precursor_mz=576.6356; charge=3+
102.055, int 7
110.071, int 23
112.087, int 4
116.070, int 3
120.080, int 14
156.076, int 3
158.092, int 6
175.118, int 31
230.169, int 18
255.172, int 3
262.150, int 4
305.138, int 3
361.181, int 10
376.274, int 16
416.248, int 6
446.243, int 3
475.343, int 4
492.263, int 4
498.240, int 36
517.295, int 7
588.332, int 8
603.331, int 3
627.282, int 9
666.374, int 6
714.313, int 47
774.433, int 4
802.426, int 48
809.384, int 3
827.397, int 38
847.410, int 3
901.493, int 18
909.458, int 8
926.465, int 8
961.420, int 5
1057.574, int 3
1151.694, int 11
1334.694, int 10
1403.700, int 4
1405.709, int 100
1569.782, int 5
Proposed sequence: (tmt)-WTADVVLSEHGQ(deam)R (firm, 98%)
Theoretical neutral mass: 1726.8841 Da | Error: +0.5 ppm | Intensity explained: 61% | Cleavages seen: 10 of 12 | Taxon: Nematostella vectensis | Residues whose order the peaks leave open: D4-V5, G11-Q12
Labelled peaks: 175.118 = y1 +R; 361.181 = y3 +GQ(deam); 498.240 = y4 +H; 627.282 = y5 +E; 714.313 = y6 +S; 827.397 = y7 +L; 926.465 = y8 +V; 416.248 = b1 +(tmt)-W; 517.295 = b2 +T; 588.332 = b3 +A; 802.426 = b5 +DV; 901.493 = b6 +V; 158.092 = y1-17; 305.138 = y5-18(2+); 809.384 = y7-18; 774.433 = a5; 102.055 = E immonium; 110.071 = H immonium; 112.087 = R-17 immonium; 230.169 = intact tag

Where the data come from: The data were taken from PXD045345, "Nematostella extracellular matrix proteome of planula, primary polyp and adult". This one is from Nematostella vectensis. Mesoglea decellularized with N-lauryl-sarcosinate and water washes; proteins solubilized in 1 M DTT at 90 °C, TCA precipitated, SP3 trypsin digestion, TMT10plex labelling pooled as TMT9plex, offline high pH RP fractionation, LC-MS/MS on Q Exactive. Experimental condition: material: decellularized mesoglea (extracellular matrix). Cleavage enzyme: trypsin. What were the spectra measured on? Q Exactive.